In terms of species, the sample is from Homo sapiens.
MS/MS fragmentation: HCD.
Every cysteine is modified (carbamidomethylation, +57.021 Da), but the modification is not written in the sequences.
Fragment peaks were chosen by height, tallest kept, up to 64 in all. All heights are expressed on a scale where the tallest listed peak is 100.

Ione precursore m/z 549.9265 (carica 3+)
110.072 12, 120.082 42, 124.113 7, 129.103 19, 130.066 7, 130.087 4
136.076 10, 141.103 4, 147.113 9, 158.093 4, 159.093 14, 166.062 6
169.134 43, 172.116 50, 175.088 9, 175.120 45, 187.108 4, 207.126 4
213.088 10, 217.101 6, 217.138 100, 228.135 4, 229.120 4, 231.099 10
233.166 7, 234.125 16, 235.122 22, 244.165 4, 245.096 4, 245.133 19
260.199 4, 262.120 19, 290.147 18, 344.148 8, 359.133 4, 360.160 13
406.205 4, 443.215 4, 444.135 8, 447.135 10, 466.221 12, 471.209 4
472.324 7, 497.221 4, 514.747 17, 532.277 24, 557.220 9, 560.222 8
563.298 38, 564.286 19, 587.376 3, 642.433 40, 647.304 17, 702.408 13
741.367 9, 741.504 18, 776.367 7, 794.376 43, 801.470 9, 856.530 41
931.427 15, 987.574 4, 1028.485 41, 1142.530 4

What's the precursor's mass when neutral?
M = (m/z − 1.00728) × 3 = 1646.758 Da.

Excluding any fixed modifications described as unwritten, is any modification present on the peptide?
No modification to report.

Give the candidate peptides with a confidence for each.
1. MINFNPHFDLEDR - 0.99

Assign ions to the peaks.
ion	m/z
y1	175.120
y2	290.147
y4	532.277
y5	647.304
y6	794.376
y7	931.427
y7²⁺	466.221
y8	1028.485
y8²⁺	514.747
y9	1142.530
b2	245.133
y1-NH3	158.093
y6-H2O	776.367
a2	217.138
PH-CO internal	207.126
IN internal	228.135
DL internal	229.120
NF-CO internal	234.125
PH internal	235.122
NF internal	262.120
PHFD internal	497.221
H immonium	110.072
F immonium	120.082